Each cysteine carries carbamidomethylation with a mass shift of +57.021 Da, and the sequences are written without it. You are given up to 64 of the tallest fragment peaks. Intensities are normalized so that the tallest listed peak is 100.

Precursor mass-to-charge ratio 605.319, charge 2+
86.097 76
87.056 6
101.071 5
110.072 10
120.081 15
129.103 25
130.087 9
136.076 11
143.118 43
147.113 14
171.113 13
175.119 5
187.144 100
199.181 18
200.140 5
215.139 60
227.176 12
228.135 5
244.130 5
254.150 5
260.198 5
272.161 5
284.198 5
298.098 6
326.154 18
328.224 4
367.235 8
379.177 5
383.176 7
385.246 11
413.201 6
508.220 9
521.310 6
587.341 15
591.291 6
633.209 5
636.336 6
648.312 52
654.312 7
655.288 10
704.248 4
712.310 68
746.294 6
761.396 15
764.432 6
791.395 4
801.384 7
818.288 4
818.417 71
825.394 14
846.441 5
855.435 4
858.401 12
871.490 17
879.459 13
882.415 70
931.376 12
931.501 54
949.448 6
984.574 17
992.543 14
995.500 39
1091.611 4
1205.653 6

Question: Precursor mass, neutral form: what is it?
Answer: 1208.623 Da [(m/z − 1.00728) × 2].

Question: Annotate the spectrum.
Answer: y1 175.119; y3 379.177; y4 508.220; y5 655.288; y6 712.310; y7 825.394; y7^2 413.201; y8 882.415; y9 995.500; b2 215.139; b3 328.224; b4 385.246; y5-CH4SO 591.291; y6-CH4SO 648.312; y7-CH4SO 761.396; y8-CH4SO 818.417; y9-CH4SO 931.501; b4-H2O 367.235; a2 187.144; LG-CO internal 143.118; LG internal 171.113; LL-CO internal 199.181; LL internal 227.176; GLG internal 228.135; LLG internal 284.198; immonium L/I 86.097; immonium F 120.081

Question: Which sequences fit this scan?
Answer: TLLGLGFEM(ox)GR
How sure: very strong, 99%

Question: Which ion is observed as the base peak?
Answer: The signal at m/z 187.144 is annotated a2: the first 2 residues (TL), charge 1+, minus CO.

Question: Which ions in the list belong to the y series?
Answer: y1, y3, y4, y5, y6, y7, y8 and y9.

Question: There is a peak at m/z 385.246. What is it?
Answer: The annotation at m/z 385.246 is b4, which stands for the first 4 residues (TLLG), charge 1+.